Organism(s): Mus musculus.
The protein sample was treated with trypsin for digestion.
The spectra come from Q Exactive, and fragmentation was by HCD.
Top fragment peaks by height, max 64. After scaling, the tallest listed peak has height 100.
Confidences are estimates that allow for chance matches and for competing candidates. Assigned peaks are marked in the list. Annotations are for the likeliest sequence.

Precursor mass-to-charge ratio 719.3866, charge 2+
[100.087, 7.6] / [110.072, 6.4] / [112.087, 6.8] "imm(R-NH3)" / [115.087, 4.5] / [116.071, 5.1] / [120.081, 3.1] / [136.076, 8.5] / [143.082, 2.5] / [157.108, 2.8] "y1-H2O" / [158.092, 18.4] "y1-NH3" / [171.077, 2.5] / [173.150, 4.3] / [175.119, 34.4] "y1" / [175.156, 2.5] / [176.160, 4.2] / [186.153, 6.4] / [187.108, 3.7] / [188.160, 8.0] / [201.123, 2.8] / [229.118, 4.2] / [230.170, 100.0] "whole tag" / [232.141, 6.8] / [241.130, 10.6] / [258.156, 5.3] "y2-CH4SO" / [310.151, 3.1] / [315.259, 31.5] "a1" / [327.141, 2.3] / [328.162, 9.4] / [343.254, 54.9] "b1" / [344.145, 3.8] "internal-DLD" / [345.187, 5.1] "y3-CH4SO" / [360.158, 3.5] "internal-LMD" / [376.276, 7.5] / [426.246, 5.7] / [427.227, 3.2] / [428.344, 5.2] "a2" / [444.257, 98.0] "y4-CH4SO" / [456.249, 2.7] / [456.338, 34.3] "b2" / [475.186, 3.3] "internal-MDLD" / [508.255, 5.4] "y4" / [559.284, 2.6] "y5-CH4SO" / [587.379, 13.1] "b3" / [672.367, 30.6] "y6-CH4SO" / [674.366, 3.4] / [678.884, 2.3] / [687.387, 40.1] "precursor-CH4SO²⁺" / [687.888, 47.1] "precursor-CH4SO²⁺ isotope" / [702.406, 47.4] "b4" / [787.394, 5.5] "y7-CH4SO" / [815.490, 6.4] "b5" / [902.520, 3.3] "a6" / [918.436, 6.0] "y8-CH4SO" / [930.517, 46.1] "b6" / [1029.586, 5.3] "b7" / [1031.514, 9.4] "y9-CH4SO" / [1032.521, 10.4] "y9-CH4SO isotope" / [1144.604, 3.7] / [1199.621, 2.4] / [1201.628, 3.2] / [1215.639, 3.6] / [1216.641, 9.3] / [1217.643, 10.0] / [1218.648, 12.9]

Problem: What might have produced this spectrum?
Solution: (tmt)-LLMDLDVSM(ox)R, probability 0.99

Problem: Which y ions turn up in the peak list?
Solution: y1 and y4.